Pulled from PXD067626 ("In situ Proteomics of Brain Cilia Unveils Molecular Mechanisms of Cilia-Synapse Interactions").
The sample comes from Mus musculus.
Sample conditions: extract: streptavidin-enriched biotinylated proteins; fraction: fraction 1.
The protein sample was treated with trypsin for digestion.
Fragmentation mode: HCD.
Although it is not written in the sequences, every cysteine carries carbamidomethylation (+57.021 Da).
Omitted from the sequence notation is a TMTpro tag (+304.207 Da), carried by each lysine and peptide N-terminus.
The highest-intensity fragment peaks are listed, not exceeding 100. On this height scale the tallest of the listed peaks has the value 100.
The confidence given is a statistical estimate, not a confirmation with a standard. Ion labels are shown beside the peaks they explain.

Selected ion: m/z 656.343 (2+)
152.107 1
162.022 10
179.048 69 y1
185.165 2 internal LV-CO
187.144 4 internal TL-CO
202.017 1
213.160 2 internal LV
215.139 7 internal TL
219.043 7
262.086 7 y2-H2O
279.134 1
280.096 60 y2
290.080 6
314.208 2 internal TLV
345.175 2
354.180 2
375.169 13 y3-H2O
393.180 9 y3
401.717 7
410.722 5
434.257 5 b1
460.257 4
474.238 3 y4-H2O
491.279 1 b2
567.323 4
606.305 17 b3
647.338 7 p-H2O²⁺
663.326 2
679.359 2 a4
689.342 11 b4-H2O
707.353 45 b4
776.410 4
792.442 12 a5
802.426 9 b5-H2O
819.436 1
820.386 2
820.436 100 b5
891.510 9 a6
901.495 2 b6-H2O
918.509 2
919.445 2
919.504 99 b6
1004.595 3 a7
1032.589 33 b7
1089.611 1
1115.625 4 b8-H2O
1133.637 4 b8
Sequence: EGDTLVLTC (0.99)
PTMs: only the fixed ones
Molecular formula: C49[13C]7H95N11[15N]2O20S
Monoisotopic mass: 1310.6713 Da
Species: Mus musculus
Order taken from the database: none